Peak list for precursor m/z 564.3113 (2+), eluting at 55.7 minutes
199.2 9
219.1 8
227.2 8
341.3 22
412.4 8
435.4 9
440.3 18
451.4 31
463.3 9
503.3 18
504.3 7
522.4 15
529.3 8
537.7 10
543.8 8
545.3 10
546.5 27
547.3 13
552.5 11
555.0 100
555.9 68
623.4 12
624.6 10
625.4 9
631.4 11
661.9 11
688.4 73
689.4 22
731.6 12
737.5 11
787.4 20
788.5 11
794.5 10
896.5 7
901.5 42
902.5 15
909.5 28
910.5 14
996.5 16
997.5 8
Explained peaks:
503.3 → y_5
631.4 → y_6 +Q
688.4 → y_7 +G
787.4 → y_8 +V
901.5 → y_9 +N
451.4 → y_9 2+
227.2 → b_2 +LI
341.3 → b_3 +N
440.3 → b_4 +V
896.5 → b_9
199.2 → a_2
412.4 → a_4
555.0 → prec-H2O 2+
504.3 → y_5 isotope
689.4 → y_7 isotope
788.5 → y_8 isotope
902.5 → y_9 isotope
Likeliest peptide: LINVGQN[Deamidated]GVGR
Confidence: good
Also possible: none in contention
Formula: C47H82N16O16 | Calculated mass: 1126.6095 Da | Mass error: -1.3 ppm | Matched intensity: 56% | Bonds covered: 6 of 10 | Species: Magallana gigas | Measured neutral mass: 1126.608 Da | Order not fixed by the main ion series: N7-V9, G10-R11

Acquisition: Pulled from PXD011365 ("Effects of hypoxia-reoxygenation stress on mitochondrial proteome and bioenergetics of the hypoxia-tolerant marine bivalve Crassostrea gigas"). Origin (species): Magallana gigas. The sample: material: gill mitochondria; extract: phosphoprotein-enriched mitochondrial proteins. enzyme=trypsin. These are CID spectra. MS2 resolution: low (0.5 m/z tolerance).